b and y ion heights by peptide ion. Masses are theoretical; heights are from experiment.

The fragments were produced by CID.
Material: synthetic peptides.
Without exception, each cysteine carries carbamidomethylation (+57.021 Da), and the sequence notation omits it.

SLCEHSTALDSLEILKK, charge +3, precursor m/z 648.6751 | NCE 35
201.123; 30 b2
275.208; 30 y2
314.131; 20 b5^2
315.713; 10 y5^2
357.647; 10 b6^2
361.154; 30 b3
388.292; 30 y3
408.171; 10 b7^2
415.771; 140 y7^2
443.690; 20 b8^2
473.284; 60 y8^2
490.197; 30 b4
500.232; 30 b9^2
501.376; 110 y4
529.826; 70 y9^2
557.745; 60 b10^2
565.345; 40 y10^2
601.261; 50 b11^2
615.869; 30 y11^2
627.255; 90 b5
630.419; 609 y5
657.803; 20 b12^2
659.385; 40 y12^2
714.288; 20 b6
722.325; 100 b13^2
727.914; 250 y13^2
743.503; 70 y6
778.867; 40 b14^2
792.436; 300 y14^2
815.335; 70 b7
830.535; 120 y7
835.409; 40 b15^2
872.451; 999 y15^2
886.372; 90 b8
945.562; 160 y8
999.456; 50 b9
1058.646; 30 y9
1114.483; 40 b10
1129.683; 10 y10
1556.726; 20 b14

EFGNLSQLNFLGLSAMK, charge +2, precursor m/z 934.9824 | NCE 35
278.153; 32 y2
349.190; 107 y3
433.744; 11 y8^2
436.222; 247 y4
448.183; 32 b4
547.307; 43 y10^2
549.307; 150 y5
561.267; 129 b5
606.328; 999 y6
611.337; 21 y11^2
648.299; 64 b6
654.853; 32 y12^2
711.395; 11 y13^2
719.412; 473 y7
768.416; 43 y14^2
776.357; 140 b7
796.927; 226 y15^2
866.480; 494 y8
870.461; 97 y16^2
889.441; 172 b8
980.523; 881 y9
1003.484; 97 b9
1093.607; 537 y10
1150.553; 118 b10
1221.666; 387 y11
1263.637; 279 b11
1308.698; 913 y12
1320.658; 54 b12
1421.782; 118 y13
1433.742; 97 b13
1520.774; 97 b14
1535.825; 21 y14
1591.812; 21 b15
1592.846; 54 y15
1722.852; 54 b16

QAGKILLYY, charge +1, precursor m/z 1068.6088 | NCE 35
385.219; 50 b4
498.303; 70 b5
611.388; 150 b6
684.397; 20 y5
724.472; 470 b7
812.492; 30 y6
869.513; 609 y7
887.535; 999 b8
940.550; 10 y8

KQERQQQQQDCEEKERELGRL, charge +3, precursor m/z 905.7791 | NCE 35
345.224; 70 y3
372.230; 80 y6^2
386.203; 10 b3
458.309; 100 y4
500.799; 190 y8^2
527.773; 20 b8^2
542.305; 40 b4
565.320; 130 y9^2
587.351; 70 y5
591.802; 20 b9^2
629.841; 50 y10^2
649.316; 60 b10^2
670.363; 30 b5
709.856; 999 y11^2
743.452; 80 y6
767.370; 80 y12^2
793.852; 50 b12^2
798.422; 40 b6
831.399; 20 y13^2
858.374; 30 b13^2
872.495; 20 y7
895.429; 20 y14^2
922.421; 50 b14^2
926.480; 60 b7
959.458; 20 y15^2
986.943; 60 b15^2
1023.487; 30 y16^2
1054.539; 30 b8
1064.993; 80 b16^2
1087.516; 50 y17^2
1129.632; 260 y9
1165.567; 30 y18^2
1182.597; 50 b9
1186.056; 20 b18^2
1214.567; 40 b19^2
1230.088; 10 y19^2
1297.624; 539 b10
1586.698; 50 b12
1715.740; 50 b13
1972.878; 20 b15